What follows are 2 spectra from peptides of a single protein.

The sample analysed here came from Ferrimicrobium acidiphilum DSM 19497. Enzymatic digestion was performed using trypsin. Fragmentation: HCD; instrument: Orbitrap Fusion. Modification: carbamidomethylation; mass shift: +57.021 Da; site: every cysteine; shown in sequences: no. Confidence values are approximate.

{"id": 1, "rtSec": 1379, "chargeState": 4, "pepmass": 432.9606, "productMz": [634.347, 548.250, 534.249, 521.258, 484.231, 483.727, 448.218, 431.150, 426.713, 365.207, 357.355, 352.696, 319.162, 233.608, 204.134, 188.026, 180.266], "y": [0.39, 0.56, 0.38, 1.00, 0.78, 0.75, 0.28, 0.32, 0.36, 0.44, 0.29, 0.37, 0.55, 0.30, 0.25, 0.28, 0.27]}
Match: ARHPELM(+15.99)DEITTN(+0.98)GK [0.98]
Ions assigned:
521.26: y5
484.23: b8^2 M+1
483.73: b8^2
548.25: b9^2
319.16: y3
365.21: b3
634.35: y6
352.70: b6^2
204.13: y2

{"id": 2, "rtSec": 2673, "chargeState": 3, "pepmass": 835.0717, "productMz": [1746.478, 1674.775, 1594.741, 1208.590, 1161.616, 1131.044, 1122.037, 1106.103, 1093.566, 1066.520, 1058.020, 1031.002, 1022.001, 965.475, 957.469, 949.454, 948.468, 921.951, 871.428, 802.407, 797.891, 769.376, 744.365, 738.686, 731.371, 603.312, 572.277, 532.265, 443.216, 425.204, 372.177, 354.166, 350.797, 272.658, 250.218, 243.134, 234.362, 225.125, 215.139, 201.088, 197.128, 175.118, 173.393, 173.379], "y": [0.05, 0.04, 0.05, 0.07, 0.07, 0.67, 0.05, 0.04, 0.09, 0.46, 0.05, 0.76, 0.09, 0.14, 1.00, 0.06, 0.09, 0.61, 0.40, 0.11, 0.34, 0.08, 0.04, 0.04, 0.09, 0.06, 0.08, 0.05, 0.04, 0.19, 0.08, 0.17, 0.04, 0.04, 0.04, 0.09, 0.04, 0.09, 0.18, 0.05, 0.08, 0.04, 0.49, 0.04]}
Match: ELEAFATFGSELDKYAQAQ(+0.98)LDR [0.95]
Ions assigned:
957.47: y17^2
1031.00: y18^2
1131.04: y20^2
921.95: y16^2
1066.52: y19^2
871.43: y15^2
797.89: y14^2
425.20: b4-18
215.14: a2
354.17: b3-18
965.48: y8
802.41: y7
243.13: b2
948.47: y17-18^2
1093.57: y9
731.37: y6
225.13: b2-18
1022.00: y18-18^2
372.18: b3
572.28: b5-18
769.38: y13^2
1208.59: y10
603.31: y5
1122.04: y20-18^2
201.09: int EA
1058.02: y19-17^2
443.22: b4
175.12: y1
744.37: b7-18

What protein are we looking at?
ATP synthase subunit alpha (atpA, A0A0D8FX63).

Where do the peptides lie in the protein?
ELEAFATFGSELDKYAQAQLDR (395-416), ARHPELMDEITTNGK (470-484).

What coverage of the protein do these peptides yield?
37 out of 508 residues (7%).